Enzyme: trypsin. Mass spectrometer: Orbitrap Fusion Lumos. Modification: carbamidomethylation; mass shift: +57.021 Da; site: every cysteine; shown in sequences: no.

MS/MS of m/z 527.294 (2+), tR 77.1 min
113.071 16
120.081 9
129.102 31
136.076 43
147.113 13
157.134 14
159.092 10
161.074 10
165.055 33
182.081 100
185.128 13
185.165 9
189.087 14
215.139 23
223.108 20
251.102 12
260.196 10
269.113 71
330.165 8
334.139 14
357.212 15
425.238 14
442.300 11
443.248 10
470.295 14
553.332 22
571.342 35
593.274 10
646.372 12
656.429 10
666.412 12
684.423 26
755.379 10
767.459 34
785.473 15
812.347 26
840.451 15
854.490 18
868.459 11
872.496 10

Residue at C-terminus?
Tyrosine, Y.

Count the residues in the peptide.
The peptide has 9 residues.

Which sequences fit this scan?
KLDITLTSY
Estimated confidence: 99%

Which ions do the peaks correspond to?
136.08 imm. Y, 182.08 y1, 189.09 internal TS, 215.14 internal IT, 251.10 y2-H2O, 269.11 y2, 330.17 internal DIT, 357.21 b3, 442.30 a4, 443.25 internal LDIT, 470.30 b4, 553.33 b5-H2O, 571.34 b5, 656.43 a6, 666.41 b6-H2O, 684.42 b6, 767.46 b7-H2O, 785.47 b7, 854.49 b8-H2O, 872.50 b8

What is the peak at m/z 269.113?
The peak at m/z 269.113 comes from y2, that is, the last 2 residues (SY), charge 1+.

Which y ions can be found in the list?
y1 and y2.

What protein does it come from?
NADP-dependent oxidoreductase domain-containing protein (g.36223, A0A1B6FRX0, Cuerna arida), residues 211 to 219.